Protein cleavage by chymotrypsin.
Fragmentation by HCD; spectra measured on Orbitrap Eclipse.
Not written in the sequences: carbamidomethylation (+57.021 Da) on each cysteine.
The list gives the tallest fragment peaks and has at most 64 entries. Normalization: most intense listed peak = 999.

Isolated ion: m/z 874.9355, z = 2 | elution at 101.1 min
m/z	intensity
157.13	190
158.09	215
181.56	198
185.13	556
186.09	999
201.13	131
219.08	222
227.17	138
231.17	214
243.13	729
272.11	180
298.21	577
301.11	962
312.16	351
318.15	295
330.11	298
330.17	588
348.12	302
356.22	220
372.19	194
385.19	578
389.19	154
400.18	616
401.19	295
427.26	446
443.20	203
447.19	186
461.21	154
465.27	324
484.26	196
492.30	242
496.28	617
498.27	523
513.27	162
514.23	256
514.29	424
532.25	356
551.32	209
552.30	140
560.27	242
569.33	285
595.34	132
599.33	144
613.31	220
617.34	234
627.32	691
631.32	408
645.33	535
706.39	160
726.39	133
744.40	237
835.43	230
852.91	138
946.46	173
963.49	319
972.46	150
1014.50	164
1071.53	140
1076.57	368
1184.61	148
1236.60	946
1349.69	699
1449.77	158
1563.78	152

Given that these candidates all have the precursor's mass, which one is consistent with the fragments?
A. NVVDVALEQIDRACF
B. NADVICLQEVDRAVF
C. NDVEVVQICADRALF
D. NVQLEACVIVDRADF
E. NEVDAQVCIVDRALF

B
Matched b and y ion counts: 0 for A, 12 for B, 0 for C, 1 for D and 0 for E.

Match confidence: firm, 99%
Fragment assignments:
ion	m/z
a2	158.09
b2	186.09
b3	301.11
a4	372.19
b4	400.18
y4	492.30
b5	513.27
y6	706.39
y7	835.43
y8-NH3	946.46
y8	963.49
y9	1076.57
y10	1236.60
y11	1349.69
y13	1563.78